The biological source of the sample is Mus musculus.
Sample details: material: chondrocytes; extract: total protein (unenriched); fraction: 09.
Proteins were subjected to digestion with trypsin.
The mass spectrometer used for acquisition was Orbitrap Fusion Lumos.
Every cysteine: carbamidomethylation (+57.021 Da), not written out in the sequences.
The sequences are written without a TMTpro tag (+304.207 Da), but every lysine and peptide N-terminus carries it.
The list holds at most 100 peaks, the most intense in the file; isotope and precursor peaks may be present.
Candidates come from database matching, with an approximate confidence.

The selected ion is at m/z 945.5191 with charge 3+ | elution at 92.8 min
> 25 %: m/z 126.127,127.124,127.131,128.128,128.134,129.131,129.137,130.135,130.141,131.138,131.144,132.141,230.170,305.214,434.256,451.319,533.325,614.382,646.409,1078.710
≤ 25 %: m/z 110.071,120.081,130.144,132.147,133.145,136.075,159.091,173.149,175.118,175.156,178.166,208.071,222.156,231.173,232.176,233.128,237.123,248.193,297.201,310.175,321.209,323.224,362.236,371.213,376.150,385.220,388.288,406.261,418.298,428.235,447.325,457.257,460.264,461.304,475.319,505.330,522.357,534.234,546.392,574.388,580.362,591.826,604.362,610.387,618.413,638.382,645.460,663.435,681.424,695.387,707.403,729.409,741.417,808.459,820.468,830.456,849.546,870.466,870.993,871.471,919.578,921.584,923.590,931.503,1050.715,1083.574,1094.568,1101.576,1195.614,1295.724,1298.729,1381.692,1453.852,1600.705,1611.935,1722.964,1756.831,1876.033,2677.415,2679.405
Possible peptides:
  EVIKPYDWTYTTDYK | 99%
Chemical formula: C115[13C]21H203N21[15N]6O37 | Precursor mass error: -0.2 ppm | Protein match: TIP41-like protein (Tiprl, Q8BH58) | Residues: 103-117 | Precursor neutral mass: 2833.535 Da
Fragment matches: 130.14 (reporter ion), 130.14 (reporter ion), 128.13 (reporter ion), 129.14 (reporter ion), 127.13 (reporter ion), 131.14 (reporter ion), 128.13 (reporter ion), 129.13 (reporter ion), 132.14 (reporter ion), 131.14 (reporter ion), 126.13 (reporter ion), 127.12 (reporter ion), 434.26 (b1), 533.33 (b2), 305.21 (whole tag), 451.32 (y1), 614.38 (y2), 646.41 (b3), 1078.71 (b4), 1453.85 (b7), 931.50 (y5), 830.46 (y4), 729.41 (y3), 376.15 (internal PYD), 1094.57 (y6), 406.26 (a1), 505.33 (a2), 1195.61 (y7), 1050.72 (a4), 1756.83 (y11), 136.08 (Y immonium), 618.41 (a3), 1381.69 (y8), 546.39 (internal IK), 1722.96 (b9-H2O), 132.15 (reporter ion), 159.09 (W immonium), 870.99 (b9²⁺), 645.46 (internal VIK), 133.15 (reporter ion), 130.14 (reporter ion), 820.47 (b8²⁺)